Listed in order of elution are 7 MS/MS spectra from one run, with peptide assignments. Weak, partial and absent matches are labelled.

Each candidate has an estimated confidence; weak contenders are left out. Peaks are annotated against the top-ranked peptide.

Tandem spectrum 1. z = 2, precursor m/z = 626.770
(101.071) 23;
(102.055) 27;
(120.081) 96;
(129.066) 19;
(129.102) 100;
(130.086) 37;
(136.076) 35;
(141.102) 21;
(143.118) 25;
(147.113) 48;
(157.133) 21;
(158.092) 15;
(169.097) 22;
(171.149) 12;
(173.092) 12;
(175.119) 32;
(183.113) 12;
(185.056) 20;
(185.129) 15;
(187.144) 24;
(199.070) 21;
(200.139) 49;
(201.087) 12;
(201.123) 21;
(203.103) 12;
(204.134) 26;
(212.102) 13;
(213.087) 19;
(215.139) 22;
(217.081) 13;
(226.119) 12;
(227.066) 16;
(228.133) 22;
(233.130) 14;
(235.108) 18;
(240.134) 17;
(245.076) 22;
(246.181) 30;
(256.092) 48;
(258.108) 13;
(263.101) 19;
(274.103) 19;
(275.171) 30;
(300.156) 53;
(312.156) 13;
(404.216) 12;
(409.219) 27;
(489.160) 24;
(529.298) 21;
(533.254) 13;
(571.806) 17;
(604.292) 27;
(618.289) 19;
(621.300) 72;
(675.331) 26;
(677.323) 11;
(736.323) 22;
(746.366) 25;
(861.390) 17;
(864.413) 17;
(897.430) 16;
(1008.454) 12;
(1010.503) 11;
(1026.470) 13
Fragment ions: y1 +K at 147.113, y3 +E(cam)A at 404.216, y4 +E at 533.254, y5 +A at 604.292, y6 +A at 675.331, y7 +A at 746.366, y8 +D at 861.390, y9 +F at 1008.454, b2 +ED at 245.076, y1-H2O at 129.102, y1-NH3 at 130.086, y2-H2O at 200.139, y2-NH3 at 201.123, b2-H2O at 227.066, b4-H2O at 489.160, a1 at 102.055, a2 at 217.081, int(DAA) at 258.108, immonium F at 120.081
Candidates, best first:
1) EDFDAAAEE(cam)AK, tentative

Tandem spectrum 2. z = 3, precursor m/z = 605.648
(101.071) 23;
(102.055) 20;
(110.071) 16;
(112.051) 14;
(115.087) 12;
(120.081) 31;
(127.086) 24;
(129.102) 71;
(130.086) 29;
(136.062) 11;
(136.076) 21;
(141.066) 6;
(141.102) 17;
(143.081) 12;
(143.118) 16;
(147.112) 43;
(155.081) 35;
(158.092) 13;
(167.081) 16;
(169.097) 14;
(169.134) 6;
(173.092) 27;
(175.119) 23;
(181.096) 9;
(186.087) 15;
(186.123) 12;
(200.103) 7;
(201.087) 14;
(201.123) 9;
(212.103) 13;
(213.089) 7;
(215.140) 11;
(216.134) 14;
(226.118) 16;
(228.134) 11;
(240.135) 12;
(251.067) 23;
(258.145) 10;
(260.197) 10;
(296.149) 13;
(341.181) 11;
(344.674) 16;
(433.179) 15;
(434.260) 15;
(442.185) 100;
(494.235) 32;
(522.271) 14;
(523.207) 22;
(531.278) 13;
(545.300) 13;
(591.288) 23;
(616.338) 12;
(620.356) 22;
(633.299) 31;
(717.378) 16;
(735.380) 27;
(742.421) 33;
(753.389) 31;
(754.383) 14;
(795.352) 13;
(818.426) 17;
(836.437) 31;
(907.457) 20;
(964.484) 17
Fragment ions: y1 +K at 147.112, y2 +L at 260.197, y4 +SS at 434.260, y6 +SV at 620.356, y7 +D at 735.380, y8 +T at 836.437, y10 +GA at 964.484, y11 2+ +P at 531.278, b2 +KG at 186.123, b9 at 753.389, b11 +PG at 907.457, y1-H2O at 129.102, y1-NH3 at 130.086, y7-H2O at 717.378, y8-H2O at 818.426, y11-H2O 2+ at 522.271, b2-NH3 at 169.097, int(GPG) at 212.103, int(PGA) at 226.118
Candidates, best first:
1) KGPPGTGTGPGATDSVSSLK selected as M+1, firm
Mods: none
Bonds covered: 10 of 19

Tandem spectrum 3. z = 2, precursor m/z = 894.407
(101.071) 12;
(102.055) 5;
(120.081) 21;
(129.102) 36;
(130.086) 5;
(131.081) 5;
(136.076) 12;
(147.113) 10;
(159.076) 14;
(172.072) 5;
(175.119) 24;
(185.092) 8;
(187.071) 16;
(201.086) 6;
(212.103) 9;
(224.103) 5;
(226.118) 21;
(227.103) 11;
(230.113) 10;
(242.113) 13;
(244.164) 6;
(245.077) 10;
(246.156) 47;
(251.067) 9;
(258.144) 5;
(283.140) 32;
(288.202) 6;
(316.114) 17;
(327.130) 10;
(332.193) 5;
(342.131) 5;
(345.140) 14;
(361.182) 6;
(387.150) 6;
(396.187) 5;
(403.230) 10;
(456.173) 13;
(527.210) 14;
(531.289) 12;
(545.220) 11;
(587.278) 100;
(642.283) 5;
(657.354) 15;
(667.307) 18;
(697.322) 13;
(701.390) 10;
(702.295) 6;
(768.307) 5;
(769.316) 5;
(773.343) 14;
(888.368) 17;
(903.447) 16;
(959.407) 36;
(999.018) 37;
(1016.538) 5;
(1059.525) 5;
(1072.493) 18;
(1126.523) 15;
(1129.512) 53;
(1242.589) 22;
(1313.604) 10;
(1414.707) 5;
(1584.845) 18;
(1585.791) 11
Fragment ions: y1 +R at 175.119, y2 +A at 246.156, y3 +D at 361.182, y5 +PE at 587.278, y7 +AD at 773.343, y8 +D at 888.368, y9 +A at 959.407, y10 +L at 1072.493, y11 +G at 1129.512, y12 +L at 1242.589, b2 +SA at 159.076, b3 +A at 230.113, b4 +D at 345.140, b6 +EA at 545.220, b3-H2O at 212.103, b4-H2O at 327.130, b5-H2O at 456.173, b6-H2O at 527.210, a2 at 131.081, int(AD) at 187.071, int(EA) at 201.086, int(PE) at 227.103, int(DE) at 245.077, int(ADE) at 316.114, int(DPE) at 342.131, int(AADE) at 387.150, immonium E at 102.055
Candidates, best first:
1) SAADEALGLADADPEDAR selected as M+1, firm
Mods: none
Bonds covered: 13 of 17
Source protein: Uncharacterized protein (D9Q98_009707, A0A9D4TEX1)

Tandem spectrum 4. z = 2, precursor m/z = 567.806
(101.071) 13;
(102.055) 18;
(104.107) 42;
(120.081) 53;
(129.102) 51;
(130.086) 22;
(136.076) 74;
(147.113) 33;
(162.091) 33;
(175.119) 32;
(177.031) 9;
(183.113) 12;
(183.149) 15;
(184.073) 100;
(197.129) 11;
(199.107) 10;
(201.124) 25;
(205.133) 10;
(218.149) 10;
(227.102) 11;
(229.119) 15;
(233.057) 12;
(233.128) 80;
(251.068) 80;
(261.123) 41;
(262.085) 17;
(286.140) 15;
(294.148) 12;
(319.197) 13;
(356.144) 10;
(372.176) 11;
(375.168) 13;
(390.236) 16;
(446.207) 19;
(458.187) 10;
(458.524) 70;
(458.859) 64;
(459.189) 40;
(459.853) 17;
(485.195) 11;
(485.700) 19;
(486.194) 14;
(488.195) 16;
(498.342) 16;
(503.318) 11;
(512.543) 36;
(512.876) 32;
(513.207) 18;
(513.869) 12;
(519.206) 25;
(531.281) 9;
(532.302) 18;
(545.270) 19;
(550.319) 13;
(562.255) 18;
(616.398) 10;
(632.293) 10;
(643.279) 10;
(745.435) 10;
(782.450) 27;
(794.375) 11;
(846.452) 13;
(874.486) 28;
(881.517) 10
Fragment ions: y1 +K at 147.113, y2 +A at 218.149, y3 +T at 319.197, y4 +A at 390.236, y5 +I at 503.318, y6 +L at 616.398, y7 +E at 745.435, y8 +E at 874.486, b2 +(+26)-YA at 261.123, b4 +EE at 519.206, b5 +L at 632.293, y1-H2O at 129.102, y1-NH3 at 130.086, y2-NH3 at 201.124, a1 at 162.091, a2 at 233.128, int(EEL) at 372.176, immonium E at 102.055, immonium Y at 136.076
Candidates, best first:
1) (+26)-YAEELIATAK, good
Mods: an acetaldehyde adduct on the N-terminus
Bonds covered: 8 of 9
Source protein: Fructose-bisphosphate aldolase (D9Q98_009791, A0A9D4TF04)

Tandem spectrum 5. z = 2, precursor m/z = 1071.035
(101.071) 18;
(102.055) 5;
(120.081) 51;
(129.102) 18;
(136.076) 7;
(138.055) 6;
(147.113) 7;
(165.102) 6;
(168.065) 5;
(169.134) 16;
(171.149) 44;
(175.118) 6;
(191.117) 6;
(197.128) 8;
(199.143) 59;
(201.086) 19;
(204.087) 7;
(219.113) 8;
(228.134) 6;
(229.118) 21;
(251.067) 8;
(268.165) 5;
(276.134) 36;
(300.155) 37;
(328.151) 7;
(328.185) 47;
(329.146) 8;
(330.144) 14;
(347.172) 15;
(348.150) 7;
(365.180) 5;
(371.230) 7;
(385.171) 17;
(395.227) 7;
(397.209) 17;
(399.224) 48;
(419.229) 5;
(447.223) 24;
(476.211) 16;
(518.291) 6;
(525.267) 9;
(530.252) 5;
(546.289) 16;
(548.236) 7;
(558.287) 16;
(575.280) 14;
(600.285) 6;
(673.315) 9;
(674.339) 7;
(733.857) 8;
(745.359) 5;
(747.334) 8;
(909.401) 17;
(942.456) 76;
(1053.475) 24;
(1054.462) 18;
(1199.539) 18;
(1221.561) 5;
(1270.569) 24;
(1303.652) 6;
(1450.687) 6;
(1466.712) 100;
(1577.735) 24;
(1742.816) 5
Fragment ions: y1 +K at 147.113, y3 +FT at 395.227, y4 +Y at 558.287, y5 +D at 673.315, y8 +PTA at 942.456, y10 +EQ at 1199.539, y10 2+ at 600.285, y13 +PVA at 1466.712, y13 2+ at 733.857, b2 +VV at 199.143, b3 +E at 328.185, b4 +A at 399.224, b5 +F at 546.289, b6 +Q at 674.339, y1-H2O at 129.102, y9-NH3 at 1053.475, y14-NH3 at 1577.735, a2 at 171.149, a4 at 371.230, a5 at 518.291, int(PV-CO) at 169.134, int(AF-CO) at 191.117, int(PV) at 197.128, int(EA) at 201.086, int(AF) at 219.113, int(VE) at 229.118, int(PVA) at 268.165, int(FQ) at 276.134, int(VEA) at 300.155, int(AEQ) at 329.146, int(AFQ) at 347.172, int(PTAD) at 385.171, int(PVAE) at 397.209, int(VEAF) at 447.223, int(EAFQ) at 476.211, int(PVAEQ) at 525.267, int(PTADY) at 548.236, immonium Q at 101.071, immonium E at 102.055, immonium F at 120.081, immonium Y at 136.076
Candidates, best first:
1) VVEAFQPVAEQPTADYFTK selected as M+1, firm
Mods: none
Bonds covered: 11 of 18
Source protein: C2 domain-containing protein (D9Q98_001813, A0A9D4TVM8)

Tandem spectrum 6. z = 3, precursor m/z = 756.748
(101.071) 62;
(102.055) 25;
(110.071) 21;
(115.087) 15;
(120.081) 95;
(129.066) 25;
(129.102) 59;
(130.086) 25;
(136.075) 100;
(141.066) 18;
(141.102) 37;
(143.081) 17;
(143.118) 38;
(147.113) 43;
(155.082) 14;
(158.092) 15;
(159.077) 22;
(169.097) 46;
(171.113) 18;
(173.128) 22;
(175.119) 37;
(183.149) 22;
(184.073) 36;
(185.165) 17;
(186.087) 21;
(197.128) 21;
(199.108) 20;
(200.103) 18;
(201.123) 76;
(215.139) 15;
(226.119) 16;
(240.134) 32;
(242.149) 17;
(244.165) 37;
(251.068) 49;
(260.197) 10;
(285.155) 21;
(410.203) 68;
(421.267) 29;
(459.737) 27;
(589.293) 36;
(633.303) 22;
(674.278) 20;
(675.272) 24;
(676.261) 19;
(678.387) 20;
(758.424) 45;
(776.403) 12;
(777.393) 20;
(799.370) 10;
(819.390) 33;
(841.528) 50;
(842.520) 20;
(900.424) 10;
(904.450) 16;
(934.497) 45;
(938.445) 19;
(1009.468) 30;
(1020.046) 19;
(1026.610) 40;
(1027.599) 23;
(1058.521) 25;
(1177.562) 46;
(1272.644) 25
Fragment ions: y1 +R at 175.119, y7 at 841.528, y7 2+ at 421.267, y10 +GGA at 1026.610, y13 2+ +DTL at 678.387, y1-NH3 at 158.092, a2 at 201.123, immonium Q at 101.071
Candidates, best first:
1) DLPTGDTLVDTLGGAPLTVQKR selected as M+1, tentative

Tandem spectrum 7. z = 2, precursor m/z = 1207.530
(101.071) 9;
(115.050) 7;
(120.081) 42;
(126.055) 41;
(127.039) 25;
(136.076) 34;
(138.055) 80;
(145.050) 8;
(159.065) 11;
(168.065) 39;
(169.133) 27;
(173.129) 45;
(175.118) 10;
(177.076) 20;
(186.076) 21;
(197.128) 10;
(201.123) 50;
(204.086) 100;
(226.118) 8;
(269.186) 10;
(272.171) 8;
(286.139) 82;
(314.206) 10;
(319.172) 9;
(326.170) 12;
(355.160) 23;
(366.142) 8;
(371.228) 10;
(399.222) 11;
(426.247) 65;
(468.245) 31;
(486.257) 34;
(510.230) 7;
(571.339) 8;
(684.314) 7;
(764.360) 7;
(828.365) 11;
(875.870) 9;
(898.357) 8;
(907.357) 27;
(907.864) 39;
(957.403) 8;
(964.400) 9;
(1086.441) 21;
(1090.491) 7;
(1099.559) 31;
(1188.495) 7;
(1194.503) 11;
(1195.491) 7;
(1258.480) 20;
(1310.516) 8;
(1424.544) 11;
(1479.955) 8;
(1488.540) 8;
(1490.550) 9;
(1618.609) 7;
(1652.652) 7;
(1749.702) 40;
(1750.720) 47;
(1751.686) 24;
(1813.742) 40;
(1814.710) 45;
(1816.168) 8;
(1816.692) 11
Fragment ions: y1 +R at 175.118, y3 +GS at 319.172, y6 +AFM(ox) at 684.314, y8 +GS at 828.365, y9 +E at 957.403, y10 +E at 1086.441, y12 +GD at 1258.480, y14 +DD at 1488.540, y17 +PVE at 1813.742, y17 2+ at 907.357, b2 +SI at 201.123, b3 +L at 314.206, b4 +G at 371.228, b5 +D at 486.257, y8-CH4SO at 764.360, y12-CH4SO at 1194.503, y14-CH4SO at 1424.544, y16-CH4SO at 1652.652, y17-CH4SO at 1749.702, y17-H2O 2+ at 898.357, b5-H2O at 468.245, a2 at 173.129, int(LGD) at 286.139, int(DLP) at 326.170, int(ILGD) at 399.222, immonium F at 120.081, y17 2+ isotope at 907.864, y17-CH4SO isotope at 1750.720
Candidates, best first:
1) SILGDLPVEDDGDEEGSAFM(ox)GSR selected as M+2, firm
Mods: oxidation on M20
Bonds covered: 13 of 22
Source protein: TOG domain-containing protein (D9Q98_006396, A0A9D4YV99)

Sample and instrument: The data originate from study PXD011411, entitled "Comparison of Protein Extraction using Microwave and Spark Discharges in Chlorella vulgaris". The sample originates from Chlorella vulgaris. The study compares protein extraction from the green alga Chlorella vulgaris by classical microwave treatment and by a self-developed spark discharge (plasma), and looks at protein modifications to judge which method is gentler. Proteins were recovered from the supernatant and the pellet, processed either directly after treatment or after 2 h incubation on ice. Pellets bead-homogenised in TRIS/NaCl/TCEP buffer with CHAPS rinse; acetone precipitation, TCEP reduction, iodoacetamide alkylation, trypsin digestion, C18 stage-tip desalting; nano-LC reversed-phase C18 245 min gradient on Q Exactive, DDA Top10 HCD, label-free. The sample: material: whole cells; treatment: spark discharge; extract: pellet; time: directly processed. Digestion of the proteins employed trypsin. Precursors were fragmented using HCD; instrument: Q Exactive.